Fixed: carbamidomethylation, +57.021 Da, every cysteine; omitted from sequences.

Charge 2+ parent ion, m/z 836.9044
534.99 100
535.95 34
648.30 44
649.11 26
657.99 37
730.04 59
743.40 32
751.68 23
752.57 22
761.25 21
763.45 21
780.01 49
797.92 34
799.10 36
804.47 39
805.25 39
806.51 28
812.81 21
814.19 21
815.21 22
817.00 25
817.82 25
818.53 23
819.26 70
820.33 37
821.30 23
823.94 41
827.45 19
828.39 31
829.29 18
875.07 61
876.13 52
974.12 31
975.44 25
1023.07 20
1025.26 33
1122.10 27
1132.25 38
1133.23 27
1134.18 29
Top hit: VDYYGTVNLIEACR
Probability correct: 99%
Also possible: n/a
Calculated monoisotopic mass: 1671.7927 Da
Error: +1.0 ppm
Share of listed intensity explained: 32%
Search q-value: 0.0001
Residues whose order the peaks leave open: V1-Y4, G5-T6, E11-R14
Ion assignments: 534.99 y4, 875.07 y7, 648.30 y11++ or y5, 1132.25 y10, 797.92 b7, 535.95 y4 iso1, 1025.26 b9, 974.12 y8, 1133.23 y10 iso1, 761.25 y6, 827.45 p-H2O++

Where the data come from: Proteins were digested with trypsin. The experiment used CID for fragmentation. Expect fragment mass errors of up to 0.5 m/z.